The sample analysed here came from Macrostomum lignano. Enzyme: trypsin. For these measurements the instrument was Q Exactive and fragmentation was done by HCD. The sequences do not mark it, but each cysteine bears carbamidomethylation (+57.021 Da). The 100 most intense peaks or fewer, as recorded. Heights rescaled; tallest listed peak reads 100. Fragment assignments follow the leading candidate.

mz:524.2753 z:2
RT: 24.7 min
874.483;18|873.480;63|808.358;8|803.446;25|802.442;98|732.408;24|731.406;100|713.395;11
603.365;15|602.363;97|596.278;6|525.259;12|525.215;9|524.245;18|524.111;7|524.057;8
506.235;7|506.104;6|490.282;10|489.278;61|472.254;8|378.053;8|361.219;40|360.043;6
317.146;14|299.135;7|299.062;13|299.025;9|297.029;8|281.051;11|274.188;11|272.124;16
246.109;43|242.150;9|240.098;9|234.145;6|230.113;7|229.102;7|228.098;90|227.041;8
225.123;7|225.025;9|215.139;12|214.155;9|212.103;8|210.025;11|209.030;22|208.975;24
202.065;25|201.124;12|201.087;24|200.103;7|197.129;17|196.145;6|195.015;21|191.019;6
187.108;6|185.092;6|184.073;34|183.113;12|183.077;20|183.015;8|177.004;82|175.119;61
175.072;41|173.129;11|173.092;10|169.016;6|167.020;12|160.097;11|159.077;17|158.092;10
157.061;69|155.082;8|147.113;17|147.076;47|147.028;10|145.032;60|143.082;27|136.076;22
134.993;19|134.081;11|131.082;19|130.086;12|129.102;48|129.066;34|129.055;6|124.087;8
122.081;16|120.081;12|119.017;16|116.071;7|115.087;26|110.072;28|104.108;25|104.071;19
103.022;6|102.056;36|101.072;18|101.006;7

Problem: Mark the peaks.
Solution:
- 175.119: y(1) +R
- 274.188: y(2) +V
- 361.219: y(3) +S
- 489.278: y(4) +Q
- 602.363: y(5) +L
- 731.406: y(6) +E
- 802.442: y(7) +A
- 873.480: y(8) +A
- 175.072: b(2) +SS
- 246.109: b(3) +A
- 317.146: b(4) +A
- 158.092: y(1)-NH3
- 472.254: y(4)-NH3
- 713.395: y(6)-H2O
- 157.061: b(2)-H2O
- 228.098: b(3)-H2O
- 299.135: b(4)-H2O
- 147.076: a(2)
- 115.087: int AA-CO
- 131.082: int SA-CO
- 143.082: int AA
- 159.077: int SA
- 173.092: int AE-CO
- 183.077: int AE-H2O
- 187.108: int SV
- 201.087: int AE
- 212.103: int SAA-H2O
- 214.155: int LQ-CO
- 230.113: int SAA
- 242.150: int LQ
- 272.124: int AAE
- 101.072: Q immonium
- 102.056: E immonium
- 229.102: b(3)-H2O 13C
- 490.282: y(4) 13C
- 603.365: y(5) 13C
- 732.408: y(6) 13C
- 803.446: y(7) 13C
- 874.483: y(8) 13C

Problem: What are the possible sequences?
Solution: SSAAELQSVR (confident, 99%)